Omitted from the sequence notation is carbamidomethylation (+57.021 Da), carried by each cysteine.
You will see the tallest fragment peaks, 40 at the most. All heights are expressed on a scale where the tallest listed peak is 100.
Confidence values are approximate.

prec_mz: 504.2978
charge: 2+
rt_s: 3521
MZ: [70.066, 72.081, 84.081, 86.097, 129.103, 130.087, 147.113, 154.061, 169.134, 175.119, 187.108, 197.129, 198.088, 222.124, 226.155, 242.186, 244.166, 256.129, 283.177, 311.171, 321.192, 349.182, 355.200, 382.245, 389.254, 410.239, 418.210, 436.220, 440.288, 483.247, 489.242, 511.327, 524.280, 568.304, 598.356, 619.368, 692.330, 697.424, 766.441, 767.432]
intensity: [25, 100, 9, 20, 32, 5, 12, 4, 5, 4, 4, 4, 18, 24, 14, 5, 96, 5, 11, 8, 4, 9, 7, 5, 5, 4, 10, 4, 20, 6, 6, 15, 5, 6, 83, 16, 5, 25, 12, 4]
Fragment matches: y1 (147.113) | y2 (244.166) | y4 (440.288) | y5 (511.327) | y6 (598.356) | y7 (697.424) | b3 (198.088) | b4 (311.171) | b5 (410.239) | b7 (568.304) | y1-H2O (129.103) | y1-NH3 (130.087) | y2-H2O (226.155) | a4 (283.177) | a5 (382.245) | int PV-CO (169.134) | int VS (187.108) | int PV (197.129) | int SAP (256.129) | int VSAP (355.200) | imm(P) (70.066) | imm(V) (72.081) | imm(K-NH3) (84.081) | imm(L/I) (86.097)
Putative peptide: GT[-18.0106]GIVSAPVPK
Reliability: 0.85
Formula: C46H78N12O13
Share of listed intensity explained: 81%
Protein match: Small ribosomal subunit protein uS5 (RPS2, P15880)
Position in protein: 201-211
Protein's organism: Homo sapiens

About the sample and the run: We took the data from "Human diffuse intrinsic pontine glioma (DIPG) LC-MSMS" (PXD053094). Origin (species): Homo sapiens. Sample details: material: anti-Flag immunoprecipitate from whole-cell lysate; extract: Flag affinity pull-down, SDS-PAGE gel bands. The proteins were cleaved with trypsin. For these measurements the instrument was Q Exactive HF and fragmentation was done by HCD.